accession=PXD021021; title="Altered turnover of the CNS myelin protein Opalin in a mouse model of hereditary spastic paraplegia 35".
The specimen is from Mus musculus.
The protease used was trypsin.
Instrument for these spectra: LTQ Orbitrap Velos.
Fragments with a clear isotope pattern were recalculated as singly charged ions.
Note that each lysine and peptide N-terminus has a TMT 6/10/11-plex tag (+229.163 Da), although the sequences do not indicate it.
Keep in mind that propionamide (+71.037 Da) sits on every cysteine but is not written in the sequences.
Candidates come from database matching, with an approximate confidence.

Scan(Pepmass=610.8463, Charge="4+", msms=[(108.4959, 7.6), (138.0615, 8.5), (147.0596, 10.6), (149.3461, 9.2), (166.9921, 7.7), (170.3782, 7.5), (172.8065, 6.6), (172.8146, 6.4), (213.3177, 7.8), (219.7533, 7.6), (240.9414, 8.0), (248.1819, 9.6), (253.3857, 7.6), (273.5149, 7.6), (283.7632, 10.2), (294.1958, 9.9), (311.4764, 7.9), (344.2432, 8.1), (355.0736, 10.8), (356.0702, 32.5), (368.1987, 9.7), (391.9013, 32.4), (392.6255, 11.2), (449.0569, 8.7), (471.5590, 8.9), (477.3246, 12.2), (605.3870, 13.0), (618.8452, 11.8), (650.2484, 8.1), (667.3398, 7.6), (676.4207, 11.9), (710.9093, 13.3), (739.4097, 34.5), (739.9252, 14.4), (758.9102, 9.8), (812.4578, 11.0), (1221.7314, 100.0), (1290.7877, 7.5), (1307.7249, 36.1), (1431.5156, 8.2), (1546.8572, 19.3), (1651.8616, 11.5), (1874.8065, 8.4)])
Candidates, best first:
1. LTVHEGQELALGCLAQTK: 90%
Modifications: only the fixed ones
Formula: C101[13C]8H184N26[15N]2O32S
Intensity explained: 24%
Bond coverage: 8 of 17
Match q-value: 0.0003
Taxon: Mus musculus
Neutral mass: 2439.356 Da
Peak identities:
477.3246	y2
605.3870	y3
618.8452	b9++
676.4207	y4
710.9093	b11++
739.4097	b12++
1307.7249	b10
1651.8616	b13